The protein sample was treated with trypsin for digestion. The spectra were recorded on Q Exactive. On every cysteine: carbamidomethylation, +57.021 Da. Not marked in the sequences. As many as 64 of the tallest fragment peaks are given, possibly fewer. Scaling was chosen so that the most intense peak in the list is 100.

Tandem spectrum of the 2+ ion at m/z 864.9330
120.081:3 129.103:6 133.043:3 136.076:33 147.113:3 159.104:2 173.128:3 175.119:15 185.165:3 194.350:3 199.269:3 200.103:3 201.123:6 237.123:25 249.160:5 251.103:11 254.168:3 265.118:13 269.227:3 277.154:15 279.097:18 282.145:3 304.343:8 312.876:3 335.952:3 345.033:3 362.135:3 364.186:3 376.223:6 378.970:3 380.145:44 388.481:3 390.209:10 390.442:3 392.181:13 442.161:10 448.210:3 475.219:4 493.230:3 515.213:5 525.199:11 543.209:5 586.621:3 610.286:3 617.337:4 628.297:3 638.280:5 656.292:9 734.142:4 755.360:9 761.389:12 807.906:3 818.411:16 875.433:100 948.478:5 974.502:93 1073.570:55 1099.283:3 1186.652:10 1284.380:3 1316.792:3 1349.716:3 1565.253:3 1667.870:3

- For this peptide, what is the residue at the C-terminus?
  R, arginine.

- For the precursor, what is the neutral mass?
  That works out to 1727.851 Da: (m/z − 1.00728) × 2.

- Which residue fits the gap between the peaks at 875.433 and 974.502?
  Measured gap 99.069 versus residue mass 99.068: a match to valine (V).

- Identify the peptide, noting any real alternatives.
  TYDYLVVGGGSGGLGSAR 0.99

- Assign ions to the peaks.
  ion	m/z
y11	875.43
y12	974.50
y13	1073.57
b3	380.15
Imm-Y	136.08
a2	237.12
internal YD	279.10
y10	818.41
internal YL	277.15
y1	175.12
internal DYL	392.18
b2	265.12
y9	761.39
b4-H2O	525.20
internal YD-CO	251.10
y4	390.21
y14	1186.65
internal YDY	442.16
b5	656.29
b6	755.36
internal YLV	376.22
b5-H2O	638.28
a4	515.21
b4	543.21
internal YL-CO	249.16
y7	617.34
a5	628.30
b3-H2O	362.14
y15	1349.72